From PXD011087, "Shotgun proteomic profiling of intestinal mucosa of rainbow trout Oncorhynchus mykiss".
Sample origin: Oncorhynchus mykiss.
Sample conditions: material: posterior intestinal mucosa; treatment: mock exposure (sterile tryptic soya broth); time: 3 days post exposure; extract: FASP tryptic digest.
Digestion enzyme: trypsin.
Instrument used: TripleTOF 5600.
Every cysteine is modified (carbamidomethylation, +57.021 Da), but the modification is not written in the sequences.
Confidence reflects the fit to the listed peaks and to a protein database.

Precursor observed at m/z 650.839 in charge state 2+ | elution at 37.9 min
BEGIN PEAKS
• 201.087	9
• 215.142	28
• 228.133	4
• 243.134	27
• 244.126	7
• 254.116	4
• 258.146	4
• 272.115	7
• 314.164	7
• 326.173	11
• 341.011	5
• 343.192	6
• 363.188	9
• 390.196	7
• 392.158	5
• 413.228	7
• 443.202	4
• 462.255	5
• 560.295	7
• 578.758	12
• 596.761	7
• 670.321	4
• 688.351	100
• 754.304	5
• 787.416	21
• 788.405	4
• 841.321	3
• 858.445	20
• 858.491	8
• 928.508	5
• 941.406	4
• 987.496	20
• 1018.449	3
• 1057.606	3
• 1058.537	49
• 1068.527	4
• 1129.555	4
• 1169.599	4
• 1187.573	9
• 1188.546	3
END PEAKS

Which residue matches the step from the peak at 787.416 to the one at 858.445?
The peaks are 71.029 apart, matching alanine (A) with residue mass 71.037.

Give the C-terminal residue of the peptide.
Lysine (K).

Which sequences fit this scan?
LEAEAVPEVSEK, 90%

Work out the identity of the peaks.
201.09 int(EA) | 215.14 a2 | 243.13 b2 | 258.15 y2-H2O | 326.17 int(VPE) | 363.19 y3 | 462.26 y4 | 688.35 y6 | 787.42 y7 | 858.45 y8 | 987.50 y9 | 1058.54 y10 | 1187.57 y11